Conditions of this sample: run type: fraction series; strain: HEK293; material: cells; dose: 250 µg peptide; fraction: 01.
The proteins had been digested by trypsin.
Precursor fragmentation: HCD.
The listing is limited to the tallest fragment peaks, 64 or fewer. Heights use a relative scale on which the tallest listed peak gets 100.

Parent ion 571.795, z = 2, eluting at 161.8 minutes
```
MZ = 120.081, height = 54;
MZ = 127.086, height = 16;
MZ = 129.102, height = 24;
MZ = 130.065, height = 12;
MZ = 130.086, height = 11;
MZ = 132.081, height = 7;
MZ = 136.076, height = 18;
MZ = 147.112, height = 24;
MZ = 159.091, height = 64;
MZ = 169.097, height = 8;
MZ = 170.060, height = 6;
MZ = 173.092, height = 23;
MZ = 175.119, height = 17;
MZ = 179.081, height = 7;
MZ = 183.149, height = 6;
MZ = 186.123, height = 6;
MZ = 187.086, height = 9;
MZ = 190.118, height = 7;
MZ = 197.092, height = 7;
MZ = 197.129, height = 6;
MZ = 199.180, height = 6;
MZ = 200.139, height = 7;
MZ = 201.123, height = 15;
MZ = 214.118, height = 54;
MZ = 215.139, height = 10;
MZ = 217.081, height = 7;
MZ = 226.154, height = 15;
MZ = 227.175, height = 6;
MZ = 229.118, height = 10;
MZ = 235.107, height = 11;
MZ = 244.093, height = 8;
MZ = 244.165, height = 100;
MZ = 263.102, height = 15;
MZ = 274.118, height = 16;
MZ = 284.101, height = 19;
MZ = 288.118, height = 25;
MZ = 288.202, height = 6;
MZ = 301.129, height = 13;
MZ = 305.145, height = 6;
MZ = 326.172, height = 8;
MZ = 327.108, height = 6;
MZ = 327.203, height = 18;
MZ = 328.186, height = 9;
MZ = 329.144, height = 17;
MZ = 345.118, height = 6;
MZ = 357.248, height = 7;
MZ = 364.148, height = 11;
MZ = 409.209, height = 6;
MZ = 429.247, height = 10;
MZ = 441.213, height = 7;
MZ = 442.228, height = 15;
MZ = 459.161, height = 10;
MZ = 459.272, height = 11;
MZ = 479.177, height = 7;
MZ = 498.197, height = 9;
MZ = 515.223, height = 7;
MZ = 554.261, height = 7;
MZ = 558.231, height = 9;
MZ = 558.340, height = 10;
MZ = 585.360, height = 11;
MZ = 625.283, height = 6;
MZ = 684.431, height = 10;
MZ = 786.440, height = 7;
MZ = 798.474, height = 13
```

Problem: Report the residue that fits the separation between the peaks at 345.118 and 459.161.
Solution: They sit 114.043 apart, and that matches asparagine (N) (residue mass 114.043).

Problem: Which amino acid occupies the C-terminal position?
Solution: Lysine, symbol K.

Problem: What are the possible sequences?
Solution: [Carbamyl]-DWNVDLIPK
Probability: 0.99
Other candidates: none in contention

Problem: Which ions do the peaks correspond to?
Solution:
| m/z | ion |
|---|---|
| 129.102 | y1-H2O |
| 130.086 | y1-NH3 |
| 147.112 | y1 |
| 159.091 | imm(W) |
| 226.154 | y2-H2O |
| 244.165 | y2 |
| 327.108 | b2-H2O |
| 328.186 | int(VDL) |
| 329.144 | int(NVD) |
| 345.118 | b2 |
| 357.248 | y3 |
| 442.228 | int(NVDL) |
| 459.161 | b3 |
| 515.223 | int(WNVD) |
| 558.231 | b4 |
| 585.360 | y5 |
| 684.431 | y6 |
| 798.474 | y7 |

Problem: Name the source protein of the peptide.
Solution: Rab GDP dissociation inhibitor alpha (GDI1, P31150), residues 71 to 79; the same sequence is also encoded elsewhere (other genes: 1).

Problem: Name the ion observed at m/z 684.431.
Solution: m/z 684.431 represents y6, namely the last 6 residues (VDLIPK), charge 1+.

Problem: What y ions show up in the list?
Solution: y1, y2, y3, y5, y6 and y7.

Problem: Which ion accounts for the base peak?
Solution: The m/z 244.165 peak is y2, meaning the last 2 residues (PK), charge 1+.